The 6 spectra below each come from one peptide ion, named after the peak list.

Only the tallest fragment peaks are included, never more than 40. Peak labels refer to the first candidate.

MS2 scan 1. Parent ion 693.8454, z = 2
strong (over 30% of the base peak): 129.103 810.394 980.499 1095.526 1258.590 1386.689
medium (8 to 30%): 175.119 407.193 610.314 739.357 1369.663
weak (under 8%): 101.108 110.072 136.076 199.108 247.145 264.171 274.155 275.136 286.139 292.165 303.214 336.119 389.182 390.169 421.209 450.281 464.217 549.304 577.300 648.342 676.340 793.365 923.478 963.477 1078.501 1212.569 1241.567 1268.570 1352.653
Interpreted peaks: 175.119: y1 +R, 303.214: y2 +K, 450.281: y3 +F, 610.314: y4 +C(cam), 739.357: y5 +E, 810.394: y6 +A, 923.478: y7 +I, 980.499: y8 +G, 1095.526: y9 +D, 1258.590: y10 +Y, 292.165: b2 +KY, 407.193: b3 +D, 464.217: b4 +G, 577.300: b5 +I, 648.342: b6 +A, 1212.569: b10, 793.365: y6-NH3, 963.477: y8-NH3, 1078.501: y9-NH3, 1241.567: y10-NH3, 274.155: b2-H2O, 275.136: b2-NH3, 389.182: b3-H2O, 390.169: b3-NH3, 101.108: a1, 264.171: a2, 549.304: a5, 1386.689: parent, 286.139: int(DGI), 336.119: int(YDG), 136.076: imm. Y
Candidates, best first:
  KYDGIAEC(cam)FKR: very strong

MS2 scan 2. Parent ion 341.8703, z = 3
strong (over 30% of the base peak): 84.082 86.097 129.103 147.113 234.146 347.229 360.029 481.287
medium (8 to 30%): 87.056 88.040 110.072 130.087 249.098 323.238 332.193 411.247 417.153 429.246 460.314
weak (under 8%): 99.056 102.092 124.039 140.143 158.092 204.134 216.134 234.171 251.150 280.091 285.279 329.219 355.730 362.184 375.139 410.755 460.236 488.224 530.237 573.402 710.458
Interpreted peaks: 147.113: y1 +K, 234.146: y2 +S, 347.229: y3 +L, 460.314: y4 +L, 573.402: y5 +L, 710.458: y6 +H, 355.730: y6²⁺, 129.103: y1-H2O, 130.087: y1-NH3, 216.134: y2-H2O, 329.219: y3-H2O, 410.755: y7-H2O²⁺, 411.247: y7-NH3²⁺, 87.056: a1, 158.092: a2, 251.150: int(HL), 84.082: imm. K-NH3, 86.097: imm. L/I, 110.072: imm. H
Candidates, best first:
  NAQHLLLSK: very strong

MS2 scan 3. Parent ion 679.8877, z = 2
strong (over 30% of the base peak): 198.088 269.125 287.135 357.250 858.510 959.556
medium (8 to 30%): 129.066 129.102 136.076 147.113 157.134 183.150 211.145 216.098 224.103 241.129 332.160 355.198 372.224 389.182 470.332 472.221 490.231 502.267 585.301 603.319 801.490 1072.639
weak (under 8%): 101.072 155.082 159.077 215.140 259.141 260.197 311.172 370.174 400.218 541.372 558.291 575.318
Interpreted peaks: 147.113: y1 +K, 260.197: y2 +L, 357.250: y3 +P, 470.332: y4 +L, 541.372: y5 +A, 801.490: y7 +PY, 858.510: y8 +G, 959.556: y9 +T, 1072.639: y10 +I, 129.066: b2 +GA, 216.098: b3 +S, 287.135: b4 +A, 400.218: b5 +I, 558.291: b7 +TG, 129.102: y1-H2O, 198.088: b3-H2O, 269.125: b4-H2O, 101.072: a2, 259.141: a4, 372.224: a5, 155.082: int(GP), 159.077: int(AS), 183.150: int(LP-CO), 211.145: int(LP), 215.140: int(IT), 332.160: int(PYA), 389.182: int(GPYA), 136.076: imm. Y
Candidates, best first:
  GASAITGPYALPLK: very strong

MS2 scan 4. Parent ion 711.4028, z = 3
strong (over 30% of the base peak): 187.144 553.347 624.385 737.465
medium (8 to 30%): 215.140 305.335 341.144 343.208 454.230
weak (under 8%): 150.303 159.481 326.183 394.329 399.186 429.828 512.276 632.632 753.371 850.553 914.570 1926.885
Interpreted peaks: 343.208: y3 +PAR, 553.347: y5 +PL, 624.385: y6 +A, 737.465: y7 +L, 850.553: y8 +L, 215.140: b2 +TI, 326.183: y3-NH3, 399.186: b4-H2O, 512.276: b5-H2O, 187.144: a2, 341.144: int(PNE), 454.230: int(LPNE)
Candidates, best first:
  TIDSLPNEILDALLAPLPAR: strong

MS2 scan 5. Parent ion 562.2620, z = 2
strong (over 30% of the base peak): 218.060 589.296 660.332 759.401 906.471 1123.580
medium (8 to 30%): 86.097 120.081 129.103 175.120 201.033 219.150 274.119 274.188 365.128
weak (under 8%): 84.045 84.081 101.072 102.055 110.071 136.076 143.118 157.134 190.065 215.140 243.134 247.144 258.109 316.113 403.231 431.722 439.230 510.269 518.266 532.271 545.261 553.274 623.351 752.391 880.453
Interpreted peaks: 175.120: y1 +R, 274.188: y2 +V, 403.231: y3 +E, 532.271: y4 +E, 589.296: y5 +G, 660.332: y6 +A, 759.401: y7 +V, 906.471: y8 +F, 218.060: b2 +GC(cam), 365.128: b3 +F, 190.065: a2, 219.150: int(FV-CO), 247.144: int(FV), 258.109: int(AGE), 316.113: int(GEE), 84.045: imm. E-H2O, 102.055: imm. E, 120.081: imm. F
Candidates, best first:
  GC(cam)FVAGEEVR: very strong

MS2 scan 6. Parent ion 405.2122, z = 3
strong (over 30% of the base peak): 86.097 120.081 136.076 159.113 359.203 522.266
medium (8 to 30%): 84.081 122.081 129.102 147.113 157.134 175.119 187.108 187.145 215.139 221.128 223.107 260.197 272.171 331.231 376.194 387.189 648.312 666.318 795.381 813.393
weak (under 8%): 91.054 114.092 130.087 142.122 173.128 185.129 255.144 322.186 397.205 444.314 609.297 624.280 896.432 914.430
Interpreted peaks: 175.119: y1 +R, 272.171: y2 +P, 359.203: y3 +S, 522.266: y4 +Y, 609.297: y5 +S, 666.318: y6 +G, 813.393: y7 +F, 914.430: y8 +T, 187.108: b2 +SV, 255.144: y2-NH3, 648.312: y6-H2O, 795.381: y7-H2O, 896.432: y8-H2O, 159.113: a2, 187.145: int(IT-CO), 215.139: int(IT), 86.097: imm. L/I, 120.081: imm. F, 136.076: imm. Y
Candidates, best first:
  SVITFGSYSPR: very strong

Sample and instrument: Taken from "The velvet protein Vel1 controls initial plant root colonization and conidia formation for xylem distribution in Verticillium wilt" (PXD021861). Source species: Verticillium dahliae JR2. The enzyme used for digestion was trypsin. MS instrument: Q Exactive HF. Multiply charged fragments may be listed at their singly charged m/z, since the data were charge-deconvoluted.